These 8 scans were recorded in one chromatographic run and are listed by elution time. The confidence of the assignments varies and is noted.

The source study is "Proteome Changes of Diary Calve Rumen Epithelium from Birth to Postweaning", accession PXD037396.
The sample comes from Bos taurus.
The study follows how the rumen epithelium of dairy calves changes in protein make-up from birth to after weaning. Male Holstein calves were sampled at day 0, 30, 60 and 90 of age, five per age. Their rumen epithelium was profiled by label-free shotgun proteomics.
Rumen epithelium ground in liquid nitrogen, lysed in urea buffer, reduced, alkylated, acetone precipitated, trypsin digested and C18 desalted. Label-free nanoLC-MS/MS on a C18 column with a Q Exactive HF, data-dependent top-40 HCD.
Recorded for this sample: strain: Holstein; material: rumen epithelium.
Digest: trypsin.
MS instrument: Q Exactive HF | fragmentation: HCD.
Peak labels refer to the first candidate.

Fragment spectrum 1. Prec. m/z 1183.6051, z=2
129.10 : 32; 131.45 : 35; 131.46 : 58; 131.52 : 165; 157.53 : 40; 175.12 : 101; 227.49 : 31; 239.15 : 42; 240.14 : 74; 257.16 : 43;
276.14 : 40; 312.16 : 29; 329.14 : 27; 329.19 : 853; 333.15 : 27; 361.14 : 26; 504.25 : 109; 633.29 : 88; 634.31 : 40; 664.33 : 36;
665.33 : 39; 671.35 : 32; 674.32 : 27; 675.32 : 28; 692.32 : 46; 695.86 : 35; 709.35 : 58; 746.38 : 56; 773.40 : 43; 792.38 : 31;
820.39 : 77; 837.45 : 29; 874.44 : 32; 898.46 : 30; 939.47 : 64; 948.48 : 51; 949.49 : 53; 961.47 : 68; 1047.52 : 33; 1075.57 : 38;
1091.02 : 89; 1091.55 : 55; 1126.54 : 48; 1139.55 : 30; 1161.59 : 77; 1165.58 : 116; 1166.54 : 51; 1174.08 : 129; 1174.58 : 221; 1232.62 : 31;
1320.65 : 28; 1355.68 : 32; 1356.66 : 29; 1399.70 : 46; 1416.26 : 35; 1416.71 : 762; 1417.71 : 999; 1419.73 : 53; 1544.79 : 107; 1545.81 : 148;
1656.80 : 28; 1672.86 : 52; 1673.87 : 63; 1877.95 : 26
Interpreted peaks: 175.12 is y1 +R | 504.25 is y4 +SQN | 633.29 is y5 +E | 746.38 is y6 +L | 874.44 is y7 +Q | 961.47 is y8 +S | 1161.59 is y10 +SL | 1232.62 is y11 +A | 1416.71 is y13 +PS | 1544.79 is y14 +K | 1672.86 is y15 +Q | 692.32 is b7 | 820.39 is b8 +Q | 948.48 is b9 +K | 1399.70 is y13-NH3 | 674.32 is b7-H2O | 664.33 is a7 | 792.38 is a8 | 1174.08 is precursor-NH3 2+ | 333.15 is GFQ internal | 361.14 is SSEG internal | 665.33 is a7 isotope | 675.32 is b7-H2O isotope | 949.49 is b9 isotope | 1174.58 is precursor-NH3 2+ isotope | 1417.71 is y13 isotope | 1545.81 is y14 isotope | 1673.87 is y15 isotope
ID: LASSEGFQKPSASLSQLESQNR with an M+2 precursor (75%) / LASSEGFQ[+0.9840]KPSASLSQLESQNR with an M+1 precursor (20%)

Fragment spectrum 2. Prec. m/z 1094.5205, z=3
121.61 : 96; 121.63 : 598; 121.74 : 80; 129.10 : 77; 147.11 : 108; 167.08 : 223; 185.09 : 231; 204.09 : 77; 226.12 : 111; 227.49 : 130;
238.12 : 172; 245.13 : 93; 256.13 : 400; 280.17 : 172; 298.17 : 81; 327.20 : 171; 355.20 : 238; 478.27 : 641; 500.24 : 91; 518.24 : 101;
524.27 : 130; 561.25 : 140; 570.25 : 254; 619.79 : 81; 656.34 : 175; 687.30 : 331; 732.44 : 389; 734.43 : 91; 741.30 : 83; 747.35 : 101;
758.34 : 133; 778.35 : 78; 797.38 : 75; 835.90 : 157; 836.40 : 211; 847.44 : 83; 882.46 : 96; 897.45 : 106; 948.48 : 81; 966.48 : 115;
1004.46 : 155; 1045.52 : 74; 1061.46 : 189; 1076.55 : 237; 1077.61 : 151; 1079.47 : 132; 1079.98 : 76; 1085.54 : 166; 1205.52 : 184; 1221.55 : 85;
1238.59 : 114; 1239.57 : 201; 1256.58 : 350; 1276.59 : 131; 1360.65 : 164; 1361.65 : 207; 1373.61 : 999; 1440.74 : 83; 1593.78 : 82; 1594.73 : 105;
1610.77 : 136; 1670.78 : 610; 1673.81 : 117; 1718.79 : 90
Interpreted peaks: 147.11 is y1 +K | 778.35 is y6 | 1061.46 is y9 +GPE | 1205.52 is y11 +GS | 1373.61 is y13 +PA | 687.30 is y13 2+ | 1670.78 is y16 +PSL | 835.90 is y16 2+ | 500.24 is b4 | 758.34 is b6 +EE | 1256.58 is b11 | 1610.77 is b15 | 129.10 is y1-H2O | 1004.46 is y20-NH3 2+ | 741.30 is b6-NH3 | 570.25 is b10-H2O 2+ | 1238.59 is b11-H2O | 1239.57 is b11-NH3 | 619.79 is b11-H2O 2+ | 747.35 is b14-H2O 2+ | 1593.78 is b15-NH3 | 797.38 is b15-NH3 2+ | 226.12 is PAG internal | 238.12 is PSA-H2O internal | 256.13 is PSA internal | 836.40 is y16 2+ isotope
ID: QNEKEEPQSSVPSAVPSLPAGSGPENC[+57.0215]DLEK with an M+1 precursor (90%)
Theoretical neutral mass: 3279.5201 Da; Cleavages seen: 9 of 30

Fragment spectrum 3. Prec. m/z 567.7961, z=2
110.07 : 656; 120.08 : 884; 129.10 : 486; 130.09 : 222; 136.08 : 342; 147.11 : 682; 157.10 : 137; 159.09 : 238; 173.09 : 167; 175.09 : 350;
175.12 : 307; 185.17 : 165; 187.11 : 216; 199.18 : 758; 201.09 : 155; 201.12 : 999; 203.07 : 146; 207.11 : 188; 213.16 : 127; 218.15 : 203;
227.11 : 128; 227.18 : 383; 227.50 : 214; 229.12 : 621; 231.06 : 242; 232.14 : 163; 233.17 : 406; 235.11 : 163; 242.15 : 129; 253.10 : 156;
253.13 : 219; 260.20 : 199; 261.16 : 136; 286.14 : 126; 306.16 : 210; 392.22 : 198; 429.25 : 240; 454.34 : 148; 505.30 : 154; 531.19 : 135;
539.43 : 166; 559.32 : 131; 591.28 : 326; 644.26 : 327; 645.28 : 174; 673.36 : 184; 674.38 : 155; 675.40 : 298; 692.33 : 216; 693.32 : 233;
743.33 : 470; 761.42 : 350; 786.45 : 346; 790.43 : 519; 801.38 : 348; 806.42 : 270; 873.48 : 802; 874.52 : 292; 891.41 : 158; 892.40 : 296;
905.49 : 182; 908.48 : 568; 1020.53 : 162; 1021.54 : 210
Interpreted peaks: 147.11 is y1 +K | 218.15 is y2 +A | 392.22 is y4 +SS | 505.30 is y5 +I | 675.40 is y7 +GI | 790.43 is y8 +D | 231.06 is b2 +DD | 129.10 is y1-H2O | 130.09 is y1-NH3 | 201.12 is y2-NH3 | 203.07 is a2
ID: DDIDGIISSAK with an M+1 precursor (90%)
Theoretical neutral mass: 1132.5612 Da; Cleavages seen: 7 of 10

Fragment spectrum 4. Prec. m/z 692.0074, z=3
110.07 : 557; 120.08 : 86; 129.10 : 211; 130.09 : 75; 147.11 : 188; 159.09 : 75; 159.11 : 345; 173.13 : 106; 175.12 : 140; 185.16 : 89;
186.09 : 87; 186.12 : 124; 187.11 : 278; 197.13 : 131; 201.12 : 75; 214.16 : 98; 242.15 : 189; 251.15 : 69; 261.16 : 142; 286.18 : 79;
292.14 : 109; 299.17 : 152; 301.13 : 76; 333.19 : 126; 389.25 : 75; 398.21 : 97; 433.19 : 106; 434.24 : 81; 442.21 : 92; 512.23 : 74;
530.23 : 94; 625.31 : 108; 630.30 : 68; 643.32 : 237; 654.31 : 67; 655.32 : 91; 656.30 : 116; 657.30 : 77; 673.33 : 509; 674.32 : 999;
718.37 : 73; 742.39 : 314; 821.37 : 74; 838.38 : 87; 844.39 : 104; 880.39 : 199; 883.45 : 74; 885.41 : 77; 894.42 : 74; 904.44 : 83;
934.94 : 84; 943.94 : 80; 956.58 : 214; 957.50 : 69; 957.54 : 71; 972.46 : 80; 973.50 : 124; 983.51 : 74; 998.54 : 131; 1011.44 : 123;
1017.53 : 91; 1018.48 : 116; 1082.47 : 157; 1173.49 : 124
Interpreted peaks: 175.12 is y1 +R | 718.37 is y6 | 904.44 is y8 +N[+0.9840]A | 1018.48 is y9 +N | 973.50 is y17 2+ | 844.39 is b8 | 957.50 is b9 +I | 643.32 is b12 2+ +VNN[+0.9840] | 110.07 is immonium H
ID: GATLSHYNIVNN[+0.9840]ANMIGQR (65%) / GATLSHYNIVN[+0.9840]NANMIGQR (5%)

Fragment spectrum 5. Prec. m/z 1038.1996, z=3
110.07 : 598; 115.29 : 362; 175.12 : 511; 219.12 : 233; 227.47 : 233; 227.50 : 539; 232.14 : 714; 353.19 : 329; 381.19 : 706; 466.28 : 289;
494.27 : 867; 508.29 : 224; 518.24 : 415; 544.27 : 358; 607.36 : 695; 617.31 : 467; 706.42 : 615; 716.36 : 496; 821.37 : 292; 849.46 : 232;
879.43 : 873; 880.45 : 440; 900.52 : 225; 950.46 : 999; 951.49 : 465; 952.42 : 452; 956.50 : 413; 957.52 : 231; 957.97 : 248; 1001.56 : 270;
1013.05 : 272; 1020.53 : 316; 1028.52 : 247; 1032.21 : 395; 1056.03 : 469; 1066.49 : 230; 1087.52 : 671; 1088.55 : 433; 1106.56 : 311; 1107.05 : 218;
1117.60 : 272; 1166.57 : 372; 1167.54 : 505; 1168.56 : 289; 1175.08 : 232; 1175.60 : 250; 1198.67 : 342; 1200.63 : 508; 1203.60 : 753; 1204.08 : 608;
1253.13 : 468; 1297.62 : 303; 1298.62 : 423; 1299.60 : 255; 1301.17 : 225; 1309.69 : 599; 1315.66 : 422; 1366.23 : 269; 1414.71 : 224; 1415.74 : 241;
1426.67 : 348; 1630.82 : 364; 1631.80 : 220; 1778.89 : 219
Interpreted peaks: 175.12 is y1 +R | 232.14 is y2 +G | 518.24 is y5 +GND | 617.31 is y6 +V | 716.36 is y7 +V | 879.43 is y8 +Y | 950.46 is y9 +A | 1087.52 is y10 +H | 544.27 is y10 2+ | 1200.63 is y11 +L | 1315.66 is y12 +D | 1414.71 is y13 +V | 1630.82 is y15 +TD | 957.97 is y17 2+ +HF | 1056.03 is y19 2+ +PV | 1106.56 is y20 2+ +T | 1175.08 is y21 2+ +H | 1203.60 is y22 2+ +G | 1253.13 is y23 2+ +V | 1309.69 is y24 2+ +L | 1366.23 is y25 2+ +L | 381.19 is b4 | 494.27 is b5 +L | 607.36 is b6 +L | 706.42 is b7 +V | 900.52 is b9 +GH | 1001.56 is b10 +T | 849.46 is b16 2+ | 956.50 is b18 2+ +VD | 1013.05 is b19 2+ +L | 1297.62 is y12-H2O | 1298.62 is y12-NH3 | 880.45 is y16-H2O 2+ | 1166.57 is y21-NH3 2+ | 1301.17 is y24-NH3 2+ | 466.28 is a5 | 1032.21 is precursor-NH3 3+ | 110.07 is immonium H
ID: VSGHLLVGHTPVHFTDVDLHAYVVGNDGR with an M+1 precursor (99%)
Theoretical neutral mass: 3110.5686 Da; Cleavages seen: 20 of 28

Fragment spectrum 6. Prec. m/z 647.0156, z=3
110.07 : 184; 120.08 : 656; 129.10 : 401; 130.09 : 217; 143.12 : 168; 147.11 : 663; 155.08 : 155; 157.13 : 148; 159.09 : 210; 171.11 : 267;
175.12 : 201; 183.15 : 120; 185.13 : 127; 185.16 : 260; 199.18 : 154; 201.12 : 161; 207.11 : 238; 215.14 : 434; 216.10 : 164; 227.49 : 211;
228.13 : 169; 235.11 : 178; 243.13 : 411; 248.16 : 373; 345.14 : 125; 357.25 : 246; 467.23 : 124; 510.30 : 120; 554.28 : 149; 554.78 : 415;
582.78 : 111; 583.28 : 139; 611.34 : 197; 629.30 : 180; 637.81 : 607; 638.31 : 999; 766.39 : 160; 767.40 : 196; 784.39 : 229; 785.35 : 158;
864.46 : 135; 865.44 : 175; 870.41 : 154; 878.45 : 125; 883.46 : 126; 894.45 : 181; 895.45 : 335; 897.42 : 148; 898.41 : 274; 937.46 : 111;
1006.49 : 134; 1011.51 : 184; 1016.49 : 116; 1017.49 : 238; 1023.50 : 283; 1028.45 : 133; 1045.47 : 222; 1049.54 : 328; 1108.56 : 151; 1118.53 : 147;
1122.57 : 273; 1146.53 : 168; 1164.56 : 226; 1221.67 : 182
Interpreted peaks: 147.11 is y1 +K | 357.25 is y3 +PL | 510.30 is y9 2+ | 1221.67 is y11 +SN[+0.9840] | 611.34 is y11 2+ | 235.11 is b2 +FS | 129.10 is y1-H2O | 130.09 is y1-NH3 | 207.11 is a2 | 110.07 is immonium H | 120.08 is immonium F
ID: FSQELLSN[+0.9840]GQLNHLPLK (50%)

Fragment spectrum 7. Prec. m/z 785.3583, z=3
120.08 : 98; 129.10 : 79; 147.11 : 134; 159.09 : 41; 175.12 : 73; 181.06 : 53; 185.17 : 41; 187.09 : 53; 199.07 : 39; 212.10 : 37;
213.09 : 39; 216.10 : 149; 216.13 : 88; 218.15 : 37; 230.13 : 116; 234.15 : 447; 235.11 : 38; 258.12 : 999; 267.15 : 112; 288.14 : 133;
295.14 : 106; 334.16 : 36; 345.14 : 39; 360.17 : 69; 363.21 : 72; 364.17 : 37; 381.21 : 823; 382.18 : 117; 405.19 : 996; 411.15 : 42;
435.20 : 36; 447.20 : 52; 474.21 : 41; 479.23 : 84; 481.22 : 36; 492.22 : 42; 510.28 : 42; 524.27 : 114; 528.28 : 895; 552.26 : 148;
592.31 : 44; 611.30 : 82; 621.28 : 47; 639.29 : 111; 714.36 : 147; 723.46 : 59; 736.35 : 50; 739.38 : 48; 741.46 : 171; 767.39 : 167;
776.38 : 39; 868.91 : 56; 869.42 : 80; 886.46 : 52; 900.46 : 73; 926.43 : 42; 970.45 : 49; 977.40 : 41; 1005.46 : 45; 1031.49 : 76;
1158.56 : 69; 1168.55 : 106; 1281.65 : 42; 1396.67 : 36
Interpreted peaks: 175.12 is y1 +R | 900.46 is y7 | 1031.49 is y8 +M | 1168.55 is y9 +H | 1281.65 is y10 +L | 1396.67 is y11 +D | 868.91 is y14 2+ +GPW | 926.43 is y15 2+ +D | 1005.46 is y17 2+ +AS | 216.10 is b2 +SQ | 345.14 is b3 +E | 199.07 is b2-NH3 | 120.08 is immonium F | 159.09 is immonium W | 869.42 is y14 2+ isotope
ID: SQEASDGPWDLHMTQVSYFR (90%)
Theoretical neutral mass: 2353.0433 Da; Precursor error: +4.1 ppm; Cleavages seen: 10 of 19; Specificity: one end was not made by the enzyme

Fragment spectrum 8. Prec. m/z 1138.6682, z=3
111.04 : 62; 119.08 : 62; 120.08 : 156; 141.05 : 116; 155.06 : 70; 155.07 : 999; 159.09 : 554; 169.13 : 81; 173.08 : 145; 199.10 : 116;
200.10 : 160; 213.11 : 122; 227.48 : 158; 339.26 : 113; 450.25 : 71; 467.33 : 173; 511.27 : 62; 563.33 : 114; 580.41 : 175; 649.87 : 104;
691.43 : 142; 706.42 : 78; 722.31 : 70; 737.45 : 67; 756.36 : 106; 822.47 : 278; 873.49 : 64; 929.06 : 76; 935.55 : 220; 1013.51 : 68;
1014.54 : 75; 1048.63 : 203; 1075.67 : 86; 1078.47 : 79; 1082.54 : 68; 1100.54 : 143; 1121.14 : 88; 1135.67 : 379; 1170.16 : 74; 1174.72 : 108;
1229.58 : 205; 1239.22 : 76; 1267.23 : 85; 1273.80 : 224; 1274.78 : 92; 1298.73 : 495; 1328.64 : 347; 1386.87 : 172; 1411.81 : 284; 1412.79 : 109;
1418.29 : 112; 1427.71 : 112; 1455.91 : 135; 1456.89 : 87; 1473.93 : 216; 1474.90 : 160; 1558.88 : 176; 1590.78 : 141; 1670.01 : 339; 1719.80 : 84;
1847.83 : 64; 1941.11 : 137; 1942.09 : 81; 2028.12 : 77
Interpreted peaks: 450.25 is y3 +FQR | 563.33 is y4 +L | 691.43 is y5 +K | 822.47 is y6 +M | 935.55 is y7 +I | 1048.63 is y8 +L | 1135.67 is y9 +S | 1298.73 is y10 +Y | 649.87 is y10 2+ | 1411.81 is y11 +L | 706.42 is y11 2+ | 1558.88 is y12 +F | 1941.11 is y15 +PVW | 2028.12 is y16 +S | 1170.16 is y19 2+ +VVL | 1267.23 is y21 2+ +GH | 339.26 is b2 +[+210.1984]-GA | 467.33 is b3 +Q | 580.41 is b4 +L | 1075.67 is b9 | 1174.72 is b10 +V | 1273.80 is b11 +V | 1386.87 is b12 +L | 1473.93 is b13 +S | 737.45 is b13 2+ | 1670.01 is b15 +PV | 1455.91 is b13-H2O | 1456.89 is b13-NH3 | 200.10 is AQ internal | 120.08 is immonium F | 159.09 is immonium W
ID: [+210.1984]-GAQLSTLGHVVLSPVWFLYSLIMKLFQR (65%)